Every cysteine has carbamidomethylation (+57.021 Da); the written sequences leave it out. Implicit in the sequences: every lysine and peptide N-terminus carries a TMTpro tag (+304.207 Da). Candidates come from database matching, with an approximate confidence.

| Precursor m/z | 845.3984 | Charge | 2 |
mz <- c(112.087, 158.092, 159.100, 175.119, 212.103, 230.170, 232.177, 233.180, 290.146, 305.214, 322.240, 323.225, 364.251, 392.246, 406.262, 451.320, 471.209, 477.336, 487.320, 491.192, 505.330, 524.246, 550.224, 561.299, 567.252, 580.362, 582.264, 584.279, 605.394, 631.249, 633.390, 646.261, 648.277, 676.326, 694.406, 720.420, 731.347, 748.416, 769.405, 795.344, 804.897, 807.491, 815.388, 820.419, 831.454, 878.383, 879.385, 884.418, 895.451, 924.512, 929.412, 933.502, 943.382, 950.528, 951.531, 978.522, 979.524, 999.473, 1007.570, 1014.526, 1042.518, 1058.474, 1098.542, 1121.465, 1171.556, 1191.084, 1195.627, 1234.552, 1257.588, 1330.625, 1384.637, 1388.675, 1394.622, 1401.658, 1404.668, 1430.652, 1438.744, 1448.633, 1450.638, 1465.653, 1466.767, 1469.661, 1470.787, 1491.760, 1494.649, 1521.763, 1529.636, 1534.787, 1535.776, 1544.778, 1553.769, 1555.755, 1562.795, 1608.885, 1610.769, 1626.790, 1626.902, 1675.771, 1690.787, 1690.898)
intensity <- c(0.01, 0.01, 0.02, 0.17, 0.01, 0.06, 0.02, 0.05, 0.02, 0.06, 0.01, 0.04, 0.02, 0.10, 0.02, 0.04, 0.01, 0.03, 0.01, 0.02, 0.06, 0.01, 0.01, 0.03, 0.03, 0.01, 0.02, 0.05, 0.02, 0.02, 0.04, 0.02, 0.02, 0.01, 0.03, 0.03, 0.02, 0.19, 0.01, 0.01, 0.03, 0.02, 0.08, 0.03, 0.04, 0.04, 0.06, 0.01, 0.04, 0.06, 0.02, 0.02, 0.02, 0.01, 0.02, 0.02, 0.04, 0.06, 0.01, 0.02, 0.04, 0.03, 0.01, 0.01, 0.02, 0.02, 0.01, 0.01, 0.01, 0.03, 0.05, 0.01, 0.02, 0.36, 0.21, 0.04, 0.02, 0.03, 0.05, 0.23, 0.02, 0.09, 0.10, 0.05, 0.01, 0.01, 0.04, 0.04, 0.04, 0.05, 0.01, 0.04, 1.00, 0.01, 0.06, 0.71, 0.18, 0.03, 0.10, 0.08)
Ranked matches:
1. SIQDM(ox)FPNM(ox)DR - 90%
Modifications: oxidation on M5 and oxidation on M9
Molecular formula: C64[13C]7H113N17[15N]2O24S2
Cleavages seen: 8 of 10
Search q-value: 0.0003
Neutral mass: 1688.782 Da
Order not shown by the fragments: P7-M9
Ion assignments: immonium R-NH3 112.087; y1-NH3 158.092; y1 175.119; y2 290.146; cleaved tag 305.214; a1 364.251; b1 392.246; a2 477.336; b2-H2O 487.320; b2 505.330; y5-CH4SO 584.279; a3 605.394; y5-NH3 631.249; b3 633.390; y5 648.277; a4 720.420; y6-CH4SO 731.347; b4 748.416; y6 795.344; b5-CH4SO 831.454; y7-CH4SO 878.383; b5 895.451; b6-CH4SO 978.522; a6 1014.526; b6 1042.518; y9-CH4SO 1121.465; y10-CH4SO 1234.552

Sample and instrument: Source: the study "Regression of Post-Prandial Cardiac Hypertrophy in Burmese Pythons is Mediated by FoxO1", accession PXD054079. Species: Python bivittatus. Sample conditions: material: heart ventricle tissue; mixed: pooled feeding timepoints (TMT multiplex). The digesting enzyme was trypsin. Measurements were performed with Q Exactive HF-X as the instrument. Charge deconvolution was applied to those fragments whose charge was readable.